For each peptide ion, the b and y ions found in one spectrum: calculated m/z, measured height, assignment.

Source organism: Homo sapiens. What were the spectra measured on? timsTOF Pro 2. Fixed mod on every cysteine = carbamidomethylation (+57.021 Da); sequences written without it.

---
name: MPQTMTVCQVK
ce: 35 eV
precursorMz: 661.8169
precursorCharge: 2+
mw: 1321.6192
mass: [246.181,357.159,534.270,633.339,734.387,865.427,966.475,1094.533,1191.586]
h: [45.9,44.9,10.2,13.3,59.2,69.4,11.2,100.0,11.2]
ann: ["y2","b3","y4","y5","y6","y7","y8","y9","y10"]

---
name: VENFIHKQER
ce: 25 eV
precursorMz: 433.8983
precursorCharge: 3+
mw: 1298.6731
mass: [304.162,349.191,405.733,432.220,479.267,536.288,560.315,600.810,697.374,810.458,957.526]
h: [31.4,32.2,82.1,20.0,37.9,32.2,14.3,100.0,40.0,15.7,27.9]
ann: ["y2","y5²⁺","y6²⁺","y3","y7²⁺","y8²⁺","y4","y9²⁺","y5","y6","y7"]

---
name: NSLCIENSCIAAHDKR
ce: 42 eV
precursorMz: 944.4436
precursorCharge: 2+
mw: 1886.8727
mass: [303.214,555.300,626.337,697.374,970.489,1057.521,1171.564,1573.721,1585.673]
h: [20.8,58.3,22.9,27.1,83.3,43.8,20.8,22.9,100.0]
ann: ["y2","y4","y5","y6","y8","y9","y10","y13","b14"]

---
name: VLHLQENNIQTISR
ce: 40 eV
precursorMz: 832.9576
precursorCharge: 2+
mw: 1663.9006
mass: [375.235,463.303,476.283,591.361,604.341,720.404,834.447,1202.612,1315.696]
h: [76.4,98.2,60.0,70.9,81.8,21.8,100.0,18.2,38.2]
ann: ["y3","b4","y4","b5","y5","b6","b7","y10","y11"]

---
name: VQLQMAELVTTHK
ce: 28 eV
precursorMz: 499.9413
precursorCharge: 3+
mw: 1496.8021
mass: [284.172,385.219,469.277,486.267,585.336,600.317,698.420,800.397,827.462,898.499,1029.540]
h: [37.1,43.1,44.0,100.0,33.6,28.4,19.0,22.4,38.8,8.6,34.5]
ann: ["y2","y3","b4","y4","y5","b5","y6","b7","y7","y8","y9"]

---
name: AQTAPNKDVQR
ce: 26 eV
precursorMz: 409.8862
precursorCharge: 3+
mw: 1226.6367
mass: [402.246,428.735,464.254,469.241,517.273,645.368,759.411,856.464]
h: [67.4,100.0,12.4,43.8,60.7,12.4,25.9,48.3]
ann: ["y3","y7²⁺","y8²⁺","b5","y4","y5","y6","y7"]

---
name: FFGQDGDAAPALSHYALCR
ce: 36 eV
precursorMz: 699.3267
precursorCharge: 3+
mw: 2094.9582
mass: [295.144,352.166,410.200,448.234,453.716,480.224,510.258,519.271,545.777,594.303,595.251,629.822,682.334,722.854,751.364,819.393,838.337,881.415,901.418,906.425,1006.427,1019.509,1090.546,1187.599,1258.636,1329.673,1577.702,1616.749]
h: [74.4,39.5,31.8,17.8,41.9,20.2,23.3,45.7,33.3,72.1,7.8,25.6,41.1,41.1,8.5,52.7,41.1,8.5,20.2,21.7,30.2,21.7,17.1,100.0,10.1,9.3,19.4,8.5]
ann: ["b2","b3","y6²⁺","y3","y7²⁺","b4","y8²⁺","y4","y9²⁺","y10²⁺","b5","y11²⁺","y5","y13²⁺","y14²⁺","y6","b8","b17²⁺","y17²⁺","y7","b10","y8","y9","y10","y11","y12","b15","y15"]

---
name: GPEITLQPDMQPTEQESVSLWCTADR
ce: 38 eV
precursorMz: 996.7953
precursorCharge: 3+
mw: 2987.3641
mass: [284.124,290.146,361.183,397.208,404.674,461.216,462.231,498.256,504.732,597.782,611.340,622.261,662.304,726.333,739.398,808.341,841.378,889.904,921.425,951.478,953.934,1008.457,1076.967,1082.519,1107.525,1125.494,1189.523,1194.557,1210.577,1323.600,1353.131,1408.678,1451.658]
h: [29.1,38.1,23.8,78.9,6.9,49.7,29.6,25.4,43.4,32.8,41.8,100.0,11.1,5.3,53.4,65.6,5.8,43.9,16.4,26.5,24.3,18.5,26.5,12.7,12.7,35.4,13.8,27.0,30.7,21.2,13.2,13.8,11.1]
ann: ["b3","y2","y3","b4","y6²⁺","y7²⁺","y4","b5","y8²⁺","y10²⁺","b6","y5","y11²⁺","y12²⁺","b7","y6","y14²⁺","y15²⁺","y7","b9","y16²⁺","y8","y18²⁺","b10","y9","y19²⁺","y20²⁺","y10","b11","y11","y23²⁺","b13","y12"]

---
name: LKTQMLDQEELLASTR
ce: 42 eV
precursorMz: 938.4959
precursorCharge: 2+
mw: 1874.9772
mass: [343.234,363.199,434.236,471.293,547.320,602.333,660.404,715.417,789.446,830.444,918.489,958.503,1046.548,1087.545,1161.575,1274.659,1329.672,1405.699,1442.756,1513.793,1533.758,1634.805]
h: [40.8,78.9,100.0,46.5,83.1,15.5,71.8,52.1,14.1,60.5,14.1,54.9,29.6,77.4,47.9,15.5,39.4,59.1,57.8,35.2,54.9,15.5]
ann: ["b3","y3","y4","b4","y5","b5","y6","b6","y7","b7","y8","b8","y9","b9","y10","y11","b11","y12","b12","b13","y13","y14"]

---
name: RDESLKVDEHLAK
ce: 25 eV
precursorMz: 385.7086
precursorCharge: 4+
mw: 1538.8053
mass: [218.150,272.135,331.234,401.178,406.219,414.732,468.293,472.246,488.210,536.767,597.336,601.294,712.362,729.389,811.431]
h: [100.0,33.7,29.5,42.1,82.1,55.8,86.3,11.6,73.7,60.0,55.8,68.4,56.8,47.4,29.5]
ann: ["y2","b2","y3","b3","y7²⁺","b7²⁺","y4","b8²⁺","b4","b9²⁺","y5","b5","y6","b6","y7"]

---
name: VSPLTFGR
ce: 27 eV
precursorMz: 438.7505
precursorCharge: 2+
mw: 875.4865
mass: [379.209,480.257,593.341,645.361,690.393,777.425]
h: [43.7,95.6,100.0,4.1,80.7,22.7]
ann: ["y3","y4","y5","b6","y6","y7"]

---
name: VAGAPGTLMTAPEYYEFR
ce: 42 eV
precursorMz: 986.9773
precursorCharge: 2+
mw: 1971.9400
mass: [899.466,1003.452,1419.661,1520.709,1674.783]
h: [100.0,51.2,67.4,100.0,69.8]
ann: ["b10","y7","y11","y12","y14"]

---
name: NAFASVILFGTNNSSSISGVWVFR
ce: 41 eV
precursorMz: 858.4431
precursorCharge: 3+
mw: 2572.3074
mass: [322.187,404.193,590.293,607.335,612.822,703.377,706.404,726.865,763.425,850.457,935.976,1050.573,1137.605,1224.637,1338.680,1436.717]
h: [14.7,16.2,63.2,92.7,100.0,14.7,50.0,89.7,14.7,86.8,64.7,50.0,67.6,33.8,29.4,35.3]
ann: ["y2","b4","b6","y4","y11²⁺","b7","y5","y13²⁺","y6","y7","y17²⁺","y9","y10","y11","y12","b14"]

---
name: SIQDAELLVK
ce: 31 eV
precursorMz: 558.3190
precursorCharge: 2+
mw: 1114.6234
mass: [329.182,359.265,472.349,601.392,672.429,787.456,915.515]
h: [24.6,75.4,100.0,41.0,18.0,16.4,16.4]
ann: ["b3","y3","y4","y5","y6","y7","y8"]